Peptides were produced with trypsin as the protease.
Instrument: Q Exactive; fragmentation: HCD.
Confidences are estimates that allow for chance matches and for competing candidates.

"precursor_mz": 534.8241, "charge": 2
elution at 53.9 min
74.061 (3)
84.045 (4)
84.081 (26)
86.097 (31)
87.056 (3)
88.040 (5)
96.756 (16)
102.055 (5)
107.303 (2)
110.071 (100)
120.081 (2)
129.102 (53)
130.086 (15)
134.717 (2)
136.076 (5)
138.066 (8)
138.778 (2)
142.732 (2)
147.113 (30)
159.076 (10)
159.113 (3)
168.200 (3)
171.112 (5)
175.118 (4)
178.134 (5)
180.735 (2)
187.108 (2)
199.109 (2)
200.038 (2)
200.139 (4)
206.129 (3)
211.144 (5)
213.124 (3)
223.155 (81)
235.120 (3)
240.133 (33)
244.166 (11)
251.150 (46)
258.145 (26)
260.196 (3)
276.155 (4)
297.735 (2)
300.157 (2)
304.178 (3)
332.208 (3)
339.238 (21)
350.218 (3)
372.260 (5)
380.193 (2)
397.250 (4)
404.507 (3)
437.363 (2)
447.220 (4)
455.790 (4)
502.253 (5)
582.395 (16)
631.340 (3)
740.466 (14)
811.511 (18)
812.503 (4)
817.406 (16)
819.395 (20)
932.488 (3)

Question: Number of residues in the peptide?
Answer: 11 residues.

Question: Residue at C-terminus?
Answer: Lysine, K.

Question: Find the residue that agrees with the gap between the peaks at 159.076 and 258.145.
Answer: Difference 99.069, in line with valine (V) (residue mass 99.068).

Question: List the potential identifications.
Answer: ASVAGTPLKPK (99%)

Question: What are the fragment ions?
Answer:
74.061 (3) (imm T)
84.045 (4) (none)
84.081 (26) (imm K-NH3)
86.097 (31) (imm L/I)
87.056 (3) (none)
88.040 (5) (none)
96.756 (16) (none)
102.055 (5) (none)
107.303 (2) (none)
110.071 (100) (none)
120.081 (2) (none)
129.102 (53) (y1-H2O)
130.086 (15) (y1-NH3)
134.717 (2) (none)
136.076 (5) (none)
138.066 (8) (none)
138.778 (2) (none)
142.732 (2) (none)
147.113 (30) (y1)
159.076 (10) (b2)
159.113 (3) (none)
168.200 (3) (none)
171.112 (5) (none)
175.118 (4) (none)
178.134 (5) (none)
180.735 (2) (none)
187.108 (2) (none)
199.109 (2) (none)
200.038 (2) (none)
200.139 (4) (none)
206.129 (3) (none)
211.144 (5) (none)
213.124 (3) (none)
223.155 (81) (none)
235.120 (3) (none)
240.133 (33) (b3-H2O)
244.166 (11) (y2)
251.150 (46) (none)
258.145 (26) (b3)
260.196 (3) (none)
276.155 (4) (none)
297.735 (2) (none)
300.157 (2) (none)
304.178 (3) (none)
332.208 (3) (none)
339.238 (21) (internal PLK)
350.218 (3) (none)
372.260 (5) (y3)
380.193 (2) (none)
397.250 (4) (y8-H2O++)
404.507 (3) (none)
437.363 (2) (none)
447.220 (4) (none)
455.790 (4) (y9++)
502.253 (5) (none)
582.395 (16) (y5)
631.340 (3) (none)
740.466 (14) (y7)
811.511 (18) (y8)
812.503 (4) (none)
817.406 (16) (none)
819.395 (20) (none)
932.488 (3) (none)